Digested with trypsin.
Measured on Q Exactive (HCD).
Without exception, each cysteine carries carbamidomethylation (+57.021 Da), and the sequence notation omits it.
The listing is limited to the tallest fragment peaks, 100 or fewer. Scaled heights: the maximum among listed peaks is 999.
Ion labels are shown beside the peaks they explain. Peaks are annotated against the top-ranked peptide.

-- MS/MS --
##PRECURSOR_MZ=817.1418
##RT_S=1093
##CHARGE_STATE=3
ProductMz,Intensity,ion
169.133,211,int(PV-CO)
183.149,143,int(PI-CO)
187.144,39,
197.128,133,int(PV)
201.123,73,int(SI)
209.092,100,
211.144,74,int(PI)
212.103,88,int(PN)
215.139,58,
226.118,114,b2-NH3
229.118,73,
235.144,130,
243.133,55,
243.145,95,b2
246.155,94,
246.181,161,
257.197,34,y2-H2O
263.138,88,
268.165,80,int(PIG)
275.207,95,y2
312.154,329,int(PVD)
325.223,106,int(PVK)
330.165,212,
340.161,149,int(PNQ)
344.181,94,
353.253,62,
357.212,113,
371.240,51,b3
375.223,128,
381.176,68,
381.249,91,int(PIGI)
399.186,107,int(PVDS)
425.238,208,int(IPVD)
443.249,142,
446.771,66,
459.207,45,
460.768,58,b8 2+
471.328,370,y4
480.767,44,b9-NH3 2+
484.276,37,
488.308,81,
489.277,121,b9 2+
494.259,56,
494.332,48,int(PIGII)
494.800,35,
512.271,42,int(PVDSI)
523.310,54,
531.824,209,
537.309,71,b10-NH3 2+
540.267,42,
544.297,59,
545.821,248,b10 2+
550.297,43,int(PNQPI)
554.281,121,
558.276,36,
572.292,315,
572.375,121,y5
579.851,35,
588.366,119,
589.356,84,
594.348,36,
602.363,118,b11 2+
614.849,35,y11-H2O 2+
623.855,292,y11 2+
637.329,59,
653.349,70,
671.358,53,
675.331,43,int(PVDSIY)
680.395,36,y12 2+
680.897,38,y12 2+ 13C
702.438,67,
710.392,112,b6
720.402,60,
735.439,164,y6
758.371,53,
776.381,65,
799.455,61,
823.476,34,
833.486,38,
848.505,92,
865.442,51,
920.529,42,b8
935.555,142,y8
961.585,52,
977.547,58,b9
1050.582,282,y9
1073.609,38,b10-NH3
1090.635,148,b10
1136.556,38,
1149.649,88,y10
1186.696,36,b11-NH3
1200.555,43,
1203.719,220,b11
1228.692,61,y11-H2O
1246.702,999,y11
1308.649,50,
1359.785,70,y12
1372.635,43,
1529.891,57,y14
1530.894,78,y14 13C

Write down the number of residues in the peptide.
Peptide length = 22 residues.

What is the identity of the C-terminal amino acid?
It is lysine (K).

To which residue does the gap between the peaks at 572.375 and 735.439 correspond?
That is a gap of 163.064, so it matches tyrosine (Y) (residue mass 163.063).

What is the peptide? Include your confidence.
NKKPNQPIGIIPVDSIYTPVKK
P(correct): 99%
Alternative assignments: none found